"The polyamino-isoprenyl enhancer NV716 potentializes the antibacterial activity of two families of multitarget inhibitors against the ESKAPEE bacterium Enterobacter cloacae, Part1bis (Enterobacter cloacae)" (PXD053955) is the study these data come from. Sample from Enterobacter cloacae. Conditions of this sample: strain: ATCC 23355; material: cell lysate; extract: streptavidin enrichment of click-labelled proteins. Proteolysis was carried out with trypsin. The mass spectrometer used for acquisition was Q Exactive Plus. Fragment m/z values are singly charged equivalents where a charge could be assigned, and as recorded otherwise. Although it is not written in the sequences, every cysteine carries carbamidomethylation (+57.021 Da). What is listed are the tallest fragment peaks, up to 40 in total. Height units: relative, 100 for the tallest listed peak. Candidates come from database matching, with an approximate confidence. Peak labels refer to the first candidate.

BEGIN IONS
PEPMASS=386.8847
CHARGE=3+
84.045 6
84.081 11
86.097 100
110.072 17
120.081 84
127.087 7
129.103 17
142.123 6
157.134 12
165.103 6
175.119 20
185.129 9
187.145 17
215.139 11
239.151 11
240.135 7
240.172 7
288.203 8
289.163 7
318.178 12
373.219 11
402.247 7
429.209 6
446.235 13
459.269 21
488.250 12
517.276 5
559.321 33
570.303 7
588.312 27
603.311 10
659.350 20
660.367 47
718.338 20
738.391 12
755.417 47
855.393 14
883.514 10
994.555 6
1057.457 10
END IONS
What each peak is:
  175.12 y1
  289.16 y2
  459.27 y4
  755.42 y7
  883.51 y8
  570.30 y5-NH3
  738.39 y7-NH3
  994.56 y9-NH3
  84.05 Imm-Q-NH3
  84.08 Imm-K-NH3
  120.08 Imm-F
Candidates:
1. FQKPAQAVNR 99%
PTMs: none
Formula: C51H83N17O14
Monoisotopic mass: 1157.6305 Da
Error: +1.5 ppm
Share of listed intensity explained: 32%
Cleavages seen: 5 of 9
Specificity: one end was not made by the enzyme